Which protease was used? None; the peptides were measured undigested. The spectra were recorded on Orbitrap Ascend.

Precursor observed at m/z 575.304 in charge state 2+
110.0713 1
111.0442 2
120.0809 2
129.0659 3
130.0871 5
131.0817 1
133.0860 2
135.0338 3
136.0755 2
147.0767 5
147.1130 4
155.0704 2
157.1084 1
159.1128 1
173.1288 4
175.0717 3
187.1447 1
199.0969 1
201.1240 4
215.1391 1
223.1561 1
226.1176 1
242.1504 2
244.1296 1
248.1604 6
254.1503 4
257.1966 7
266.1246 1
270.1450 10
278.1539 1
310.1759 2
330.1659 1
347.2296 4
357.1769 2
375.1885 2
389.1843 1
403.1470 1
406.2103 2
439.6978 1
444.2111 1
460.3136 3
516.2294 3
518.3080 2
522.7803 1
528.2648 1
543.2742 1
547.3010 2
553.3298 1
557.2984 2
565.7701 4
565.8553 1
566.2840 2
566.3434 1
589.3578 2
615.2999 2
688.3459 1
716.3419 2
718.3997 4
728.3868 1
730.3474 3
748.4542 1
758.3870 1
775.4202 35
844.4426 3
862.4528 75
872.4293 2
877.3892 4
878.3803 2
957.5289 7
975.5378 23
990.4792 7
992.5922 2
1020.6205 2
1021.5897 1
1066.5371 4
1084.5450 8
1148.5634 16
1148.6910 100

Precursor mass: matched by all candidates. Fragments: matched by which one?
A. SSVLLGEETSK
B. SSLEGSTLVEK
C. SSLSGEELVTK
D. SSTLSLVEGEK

The answer is C.

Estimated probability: 99%
What each peak is: 147.1130 = y1 +K, 248.1604 = y2 +T, 347.2296 = y3 +V, 460.3136 = y4 +L, 589.3578 = y5 +E, 718.3997 = y6 +E, 775.4202 = y7 +G, 862.4528 = y8 +S, 975.5378 = y9 +L, 175.0717 = b2 +SS, 375.1885 = b4 +LS, 130.0871 = y1-NH3, 844.4426 = y8-H2O, 957.5289 = y9-H2O, 522.7803 = y10-H2O++, 270.1450 = b3-H2O, 357.1769 = b4-H2O, 147.0767 = a2, 173.1288 = int SL-CO, 201.1240 = int SL, 403.1470 = int SGEE